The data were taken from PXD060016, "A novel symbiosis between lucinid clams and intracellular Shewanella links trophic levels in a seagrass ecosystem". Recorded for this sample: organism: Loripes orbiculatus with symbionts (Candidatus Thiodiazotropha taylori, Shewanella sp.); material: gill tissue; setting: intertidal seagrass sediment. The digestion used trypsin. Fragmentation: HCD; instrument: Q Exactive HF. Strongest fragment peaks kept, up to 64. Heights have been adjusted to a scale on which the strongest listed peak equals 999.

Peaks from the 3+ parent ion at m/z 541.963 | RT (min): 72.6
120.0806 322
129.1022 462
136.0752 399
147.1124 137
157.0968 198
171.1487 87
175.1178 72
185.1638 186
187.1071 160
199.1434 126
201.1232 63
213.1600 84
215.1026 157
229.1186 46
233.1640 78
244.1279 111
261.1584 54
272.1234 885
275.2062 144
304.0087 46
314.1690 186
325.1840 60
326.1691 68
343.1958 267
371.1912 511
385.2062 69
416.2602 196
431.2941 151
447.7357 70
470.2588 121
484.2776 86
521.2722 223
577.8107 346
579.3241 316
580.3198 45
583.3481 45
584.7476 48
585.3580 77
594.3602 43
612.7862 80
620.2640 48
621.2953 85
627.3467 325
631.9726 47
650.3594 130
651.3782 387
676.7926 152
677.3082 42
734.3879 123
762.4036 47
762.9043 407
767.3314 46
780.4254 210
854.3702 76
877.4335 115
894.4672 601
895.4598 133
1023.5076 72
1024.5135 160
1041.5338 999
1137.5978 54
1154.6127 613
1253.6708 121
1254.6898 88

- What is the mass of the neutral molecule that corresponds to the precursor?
  1622.867 Da, obtained as 3 × (m/z − 1.00728).

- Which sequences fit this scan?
    VGDVVIFNEGYGVKK - confident

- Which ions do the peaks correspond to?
  120.0806: F immonium
129.1022: a2
136.0752: Y immonium
147.1124: y1
157.0968: b2
171.1487: internal VV-CO
185.1638: internal VI-CO
187.1071: internal DV-CO
199.1434: internal VV
213.1600: internal VI
215.1026: internal DV
233.1640: internal IF-CO
244.1279: a3
261.1584: internal IF
272.1234: b3
275.2062: y2
314.1690: internal DVV
343.1958: a4
371.1912: b4
431.2941: y4
447.7357: y8^2
470.2588: b5
521.2722: y9^2
577.8107: y10^2
583.3481: b6
594.3602: y5
627.3467: y11^2
651.3782: y6
734.3879: y13^2
762.4036: y7-H2O
762.9043: y14^2
780.4254: y7
877.4335: y8-NH3
894.4672: y8
1024.5135: y9-NH3
1041.5338: y9
1137.5978: y10-NH3
1154.6127: y10
1253.6708: y11

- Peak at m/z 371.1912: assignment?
  What appears at m/z 371.1912 is b4, namely the first 4 residues (VGDV), charge 1+.

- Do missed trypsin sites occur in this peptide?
  1: after K14.

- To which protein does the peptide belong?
  Co-chaperonin GroES (groS, A0A1S2ALY9, Shewanella algae), residues 61 to 75 (shared; other genes: 1).